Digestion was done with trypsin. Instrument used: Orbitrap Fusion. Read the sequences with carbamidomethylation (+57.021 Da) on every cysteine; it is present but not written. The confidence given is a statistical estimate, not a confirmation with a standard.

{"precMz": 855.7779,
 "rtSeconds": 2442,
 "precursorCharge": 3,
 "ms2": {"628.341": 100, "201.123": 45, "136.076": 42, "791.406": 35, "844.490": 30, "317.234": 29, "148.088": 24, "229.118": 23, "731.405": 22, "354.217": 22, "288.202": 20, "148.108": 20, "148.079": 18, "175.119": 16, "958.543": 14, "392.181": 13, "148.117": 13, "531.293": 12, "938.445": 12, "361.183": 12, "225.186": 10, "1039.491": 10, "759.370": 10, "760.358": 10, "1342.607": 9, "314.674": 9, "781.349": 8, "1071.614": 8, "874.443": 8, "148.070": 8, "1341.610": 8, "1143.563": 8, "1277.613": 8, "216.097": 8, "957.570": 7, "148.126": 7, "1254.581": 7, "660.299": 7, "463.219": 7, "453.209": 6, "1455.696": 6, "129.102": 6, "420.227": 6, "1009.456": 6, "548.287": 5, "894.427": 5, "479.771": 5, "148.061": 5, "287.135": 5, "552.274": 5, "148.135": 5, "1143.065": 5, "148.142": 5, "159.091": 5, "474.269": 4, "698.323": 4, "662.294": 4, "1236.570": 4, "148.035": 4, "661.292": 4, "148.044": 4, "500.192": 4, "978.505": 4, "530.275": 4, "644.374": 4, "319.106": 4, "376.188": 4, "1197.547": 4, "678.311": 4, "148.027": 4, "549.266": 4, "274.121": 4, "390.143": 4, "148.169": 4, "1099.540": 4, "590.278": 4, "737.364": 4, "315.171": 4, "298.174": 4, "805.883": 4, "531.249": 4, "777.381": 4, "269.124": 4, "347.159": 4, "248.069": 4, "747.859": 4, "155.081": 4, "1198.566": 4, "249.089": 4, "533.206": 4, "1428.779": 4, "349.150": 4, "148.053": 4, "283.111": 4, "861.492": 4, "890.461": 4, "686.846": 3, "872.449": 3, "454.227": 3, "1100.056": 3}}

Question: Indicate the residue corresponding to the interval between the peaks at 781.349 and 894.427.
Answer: A difference of 113.078 is observed; it matches leucine or isoleucine (L/I), residue mass 113.084.

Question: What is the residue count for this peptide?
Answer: It contains 23 residues.

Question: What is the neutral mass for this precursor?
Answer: The calculation (m/z − 1.00728) × 3 returns 2564.312 Da.

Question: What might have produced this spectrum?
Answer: VTDHVNDLDKEEVNIISGALDLR (prob. 99%)

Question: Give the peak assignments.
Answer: y1 = 175.119, b2 = 201.123, int(SGA) = 216.097, y2 = 288.202, b4 = 453.209, b5 = 552.274, y6 = 644.374, b12²⁺ = 698.323, y7 = 731.405, b13²⁺ = 747.859, b7 = 781.349, y8 = 844.490, b8 = 894.427, y9 = 957.570, b9 = 1009.456, y10 = 1071.614, y13 = 1428.779

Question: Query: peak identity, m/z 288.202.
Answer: The peak at m/z 288.202 comes from y2, that is, the last 2 residues (LR), charge 1+.

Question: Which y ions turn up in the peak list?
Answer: y1, y2, y6, y7, y8, y9, y10 and y13.

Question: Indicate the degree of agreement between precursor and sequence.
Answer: Calculation gives m/z 855.7767, hence an error of +1.4 ppm.

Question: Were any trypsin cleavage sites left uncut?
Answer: No cut occurred after K10, so the count is 1.